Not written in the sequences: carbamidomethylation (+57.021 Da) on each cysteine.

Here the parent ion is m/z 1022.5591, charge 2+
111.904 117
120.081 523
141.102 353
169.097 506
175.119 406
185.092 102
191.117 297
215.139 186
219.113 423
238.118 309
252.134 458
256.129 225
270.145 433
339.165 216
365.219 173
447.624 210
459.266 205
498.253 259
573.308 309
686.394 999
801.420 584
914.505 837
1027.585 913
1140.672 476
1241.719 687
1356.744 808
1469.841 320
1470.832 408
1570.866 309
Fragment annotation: [(175.119, "y1+"), (459.266, "y4+"), (573.308, "y5+"), (686.394, "y6+"), (801.420, "y7+"), (914.505, "y8+"), (1027.585, "y9+"), (1140.672, "y10+"), (1241.719, "y11+"), (1356.744, "y12+"), (1469.841, "y13+"), (1570.866, "y14+"), (219.113, "b2+"), (191.117, "a2+"), (141.102, "internal PA-CO"), (169.097, "internal PA"), (185.092, "internal SP"), (215.139, "internal TL"), (238.118, "internal ASP-H2O"), (252.134, "internal PAT-H2O"), (256.129, "internal ASP"), (270.145, "internal PAT"), (498.253, "internal PATLD"), (120.081, "imm(F)"), (1470.832, "y13+ iso1")]
Call: FASPATLDTLLLDINGQVR (confident, 99%)
Formula: C91H150N24O29; Share of listed intensity explained: 94%; Backbone bonds with an ion: 13 of 18; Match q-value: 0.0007; Protein: Type IV pilus assembly protein PilO (Synpcc7942_2451, Q31KD8); Position in protein: 105-123; Taxon: Synechococcus elongatus

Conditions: The sample was prepared from Synechococcus elongatus PCC 7942 = FACHB-805. Isolated thylakoid membranes digested in-solution with trypsin (Rapigest, ammonium bicarbonate), C18 StageTip desalting; nanoLC-MS/MS on a Q Exactive in data-dependent top-10 mode; label-free quantification in Progenesis QI. Experimental condition: strain: PCC 7942; material: isolated thylakoid membranes; genotype: wild type; medium: BG11; treatment: growth light (40 µmol photons m-2 s-1); time: 14 days. Digest: trypsin. Tandem mass spectra were obtained on Q Exactive.